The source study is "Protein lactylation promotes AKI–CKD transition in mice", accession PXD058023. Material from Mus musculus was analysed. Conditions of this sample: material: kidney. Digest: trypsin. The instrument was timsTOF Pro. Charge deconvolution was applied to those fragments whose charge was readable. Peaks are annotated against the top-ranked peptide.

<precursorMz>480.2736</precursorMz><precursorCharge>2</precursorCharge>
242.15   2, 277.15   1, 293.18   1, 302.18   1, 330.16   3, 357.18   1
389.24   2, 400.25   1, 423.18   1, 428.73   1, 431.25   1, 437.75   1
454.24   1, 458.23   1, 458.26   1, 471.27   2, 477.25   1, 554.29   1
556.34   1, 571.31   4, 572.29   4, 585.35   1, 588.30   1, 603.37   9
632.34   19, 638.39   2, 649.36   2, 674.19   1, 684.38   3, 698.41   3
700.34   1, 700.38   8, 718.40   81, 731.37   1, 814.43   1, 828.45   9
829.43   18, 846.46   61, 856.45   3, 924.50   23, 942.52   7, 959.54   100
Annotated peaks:
ion	m/z
y4	603.37
y5 +D	718.40
y6 +Q	846.46
b2 +LQ	242.15
b3 +D	357.18
b4 +K[hydroxyisobutyryl]	571.31
y4-H2O++	293.18
y6-H2O	828.45
y6-NH3	829.43
b4-H2O++	277.15
p-H2O++	471.27
p	959.54
internal-QDK[hydroxyisobutyryl]	458.23
internal-DK[hydroxyisobutyryl]IE	572.29
Top hit: LQDK[hydroxyisobutyryl]IEK (good)
Modified residues: hydroxyisobutyrylation on K4; Monoisotopic mass: 958.5335 Da; Error: -0.9 ppm; Explained intensity: 76%; Cleavages seen: 4 of 6; Precursor neutral mass: 958.533 Da; Residues the ladder does not order: I5-K7